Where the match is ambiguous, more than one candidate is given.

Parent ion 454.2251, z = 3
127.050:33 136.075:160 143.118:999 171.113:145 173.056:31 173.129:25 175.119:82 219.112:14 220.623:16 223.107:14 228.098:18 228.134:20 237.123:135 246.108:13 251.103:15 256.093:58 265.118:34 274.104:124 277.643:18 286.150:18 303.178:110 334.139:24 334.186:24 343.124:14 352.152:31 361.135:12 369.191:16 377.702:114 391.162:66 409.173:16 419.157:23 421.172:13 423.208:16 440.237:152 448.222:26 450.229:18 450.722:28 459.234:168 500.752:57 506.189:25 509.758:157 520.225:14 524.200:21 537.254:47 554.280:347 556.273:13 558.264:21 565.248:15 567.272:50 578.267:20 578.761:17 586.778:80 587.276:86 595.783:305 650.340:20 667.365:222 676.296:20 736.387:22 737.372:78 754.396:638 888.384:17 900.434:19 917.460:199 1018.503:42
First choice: GLGDTYSINHQR (99%)
Elemental formula: C57H89N19O20 | Theoretical neutral mass: 1359.6531 Da | Error: +0.3 ppm | Explained intensity: 93% | Bond coverage: 10 of 11 | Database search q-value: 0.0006
Ion assignments:
127.050 33 none
136.075 160 Y immonium
143.118 999 a2
171.113 145 b2
173.056 31 internal-GD
173.129 25 none
175.119 82 y1
219.112 14 none
220.623 16 y3++
223.107 14 internal-YS-CO
228.098 18 none
228.134 20 b3
237.123 135 internal-TY-CO
246.108 13 none
251.103 15 internal-YS
256.093 58 internal-GDT-H2O
265.118 34 internal-TY
274.104 124 internal-GDT
277.643 18 y4++
286.150 18 y2-NH3
303.178 110 y2
334.139 24 internal-TYS-H2O
334.186 24 y5++
343.124 14 none
352.152 31 internal-TYS
361.135 12 none
369.191 16 y6-NH3++
377.702 114 y6++
391.162 66 none
409.173 16 none
419.157 23 none
421.172 13 none
423.208 16 y3-NH3
440.237 152 y3
448.222 26 parent-H2O+++
450.229 18 y7-H2O++
450.722 28 y7-NH3++
459.234 168 y7++
500.752 57 y8-H2O++
506.189 25 none
509.758 157 y8++
520.225 14 none
524.200 21 none
537.254 47 y4-NH3
554.280 347 y4
556.273 13 none
558.264 21 y9-H2O++
565.248 15 none
567.272 50 y9++
578.267 20 none
578.761 17 none
586.778 80 y10-H2O++
587.276 86 y10-H2O++ M+1
595.783 305 y10++
650.340 20 y5-NH3
667.365 222 y5
676.296 20 b7-H2O
736.387 22 y6-H2O
737.372 78 y6-NH3
754.396 638 y6
888.384 17 none
900.434 19 y7-NH3
917.460 199 y7
1018.503 42 y8

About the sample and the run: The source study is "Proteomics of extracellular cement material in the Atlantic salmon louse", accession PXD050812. The sample originates from Lepeophtheirus salmonis. Experimental condition: material: cement (egg string material); time: adult female; extract: SDS-PAGE gel band at 100 kDa. Digestion protease: trypsin. Instrument used: Orbitrap Eclipse. Fragmentation used: HCD.